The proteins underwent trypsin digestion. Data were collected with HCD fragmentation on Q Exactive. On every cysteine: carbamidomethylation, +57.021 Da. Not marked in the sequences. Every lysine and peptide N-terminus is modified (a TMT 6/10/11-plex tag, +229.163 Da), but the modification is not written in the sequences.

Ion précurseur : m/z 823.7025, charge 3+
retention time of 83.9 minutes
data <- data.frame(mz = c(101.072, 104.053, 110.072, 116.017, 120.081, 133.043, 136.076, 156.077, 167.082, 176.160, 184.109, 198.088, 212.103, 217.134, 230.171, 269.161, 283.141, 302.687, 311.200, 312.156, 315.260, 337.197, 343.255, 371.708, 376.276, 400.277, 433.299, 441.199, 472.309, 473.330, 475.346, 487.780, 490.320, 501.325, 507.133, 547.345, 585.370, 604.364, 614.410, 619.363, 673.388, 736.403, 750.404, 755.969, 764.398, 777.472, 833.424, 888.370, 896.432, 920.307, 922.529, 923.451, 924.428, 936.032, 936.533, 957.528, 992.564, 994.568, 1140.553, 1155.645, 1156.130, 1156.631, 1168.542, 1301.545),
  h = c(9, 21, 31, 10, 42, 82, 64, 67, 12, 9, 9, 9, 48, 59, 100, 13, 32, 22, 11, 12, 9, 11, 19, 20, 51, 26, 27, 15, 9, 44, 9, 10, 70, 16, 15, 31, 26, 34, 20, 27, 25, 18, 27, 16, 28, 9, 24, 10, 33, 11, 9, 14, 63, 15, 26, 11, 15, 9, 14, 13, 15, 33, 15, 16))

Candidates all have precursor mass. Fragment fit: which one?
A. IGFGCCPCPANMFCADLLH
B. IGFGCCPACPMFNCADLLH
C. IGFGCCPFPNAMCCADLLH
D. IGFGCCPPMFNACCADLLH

C

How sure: 99%
Interpreted peaks: imm. M = 104.053, imm. H = 110.072, imm. F = 120.081, imm. C(cam) = 133.043, y1 = 156.077, tag ion = 230.171, y2 = 269.161, internal PNA = 283.141, a1 = 315.260, b1 = 343.255, b2 = 400.277, internal CCAD = 507.133, b3 = 547.345, b4 = 604.364, a5 = 736.403, b5 = 764.398, y7 = 888.370, a6 = 896.432, b6 = 924.428, a8 = 1140.553, b8 = 1168.542, y11 = 1301.545